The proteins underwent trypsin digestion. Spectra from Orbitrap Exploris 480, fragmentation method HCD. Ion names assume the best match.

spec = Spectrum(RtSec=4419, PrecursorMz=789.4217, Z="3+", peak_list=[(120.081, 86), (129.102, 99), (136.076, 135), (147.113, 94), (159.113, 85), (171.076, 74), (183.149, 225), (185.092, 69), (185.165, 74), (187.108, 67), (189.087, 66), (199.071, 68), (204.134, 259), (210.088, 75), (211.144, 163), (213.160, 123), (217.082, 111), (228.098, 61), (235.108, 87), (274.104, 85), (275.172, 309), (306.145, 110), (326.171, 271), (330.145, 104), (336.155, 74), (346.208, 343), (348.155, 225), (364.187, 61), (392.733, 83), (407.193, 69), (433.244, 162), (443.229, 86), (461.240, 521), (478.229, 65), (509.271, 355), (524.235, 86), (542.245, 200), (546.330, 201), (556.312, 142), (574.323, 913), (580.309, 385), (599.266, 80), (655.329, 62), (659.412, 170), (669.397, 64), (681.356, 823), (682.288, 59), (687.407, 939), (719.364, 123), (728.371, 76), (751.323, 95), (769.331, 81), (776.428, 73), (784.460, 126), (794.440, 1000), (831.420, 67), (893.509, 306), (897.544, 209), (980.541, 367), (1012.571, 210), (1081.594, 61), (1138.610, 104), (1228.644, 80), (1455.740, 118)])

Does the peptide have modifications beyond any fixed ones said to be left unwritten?
No modifications to list.

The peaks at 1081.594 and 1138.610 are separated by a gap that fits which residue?
The residue matching the gap of 57.016 is glycine (G), residue mass 57.021.

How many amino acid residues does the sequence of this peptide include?
It contains 23 residues.

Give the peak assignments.
147.113  y1
204.134  y2
275.172  y3
346.208  y4
509.271  y5
580.309  y6
681.356  y7
794.440  y8
893.509  y9
980.541  y10
1081.594  y11
1138.610  y12
211.144  b2
461.240  b4
574.323  b5
687.407  b6
784.460  b7
897.544  b8
1012.571  b9
1228.644  b11
129.102  y1-H2O
187.108  y2-NH3
776.428  y8-H2O
831.420  y17-H2O++
443.229  b4-H2O
556.312  b5-H2O
669.397  b6-H2O
1455.740  b14-H2O
183.149  a2
433.244  a4
546.330  a5
659.412  a6
171.076  internal-TS-H2O
185.092  internal-PS
185.165  internal-VL-CO
189.087  internal-TS
199.071  internal-DT-H2O
213.160  internal-VL
217.082  internal-DT
235.108  internal-AY
274.104  internal-TDG
306.145  internal-AYA
326.171  internal-PID
330.145  internal-PSY-H2O
336.155  internal-TAY
348.155  internal-PSY
364.187  internal-SYI
407.193  internal-TAYA
542.245  internal-PIDTD
599.266  internal-PIDTDG
136.076  imm(Y)

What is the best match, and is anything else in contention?
  IPSYILPIDTDGTSVLTAYAAGK | 99%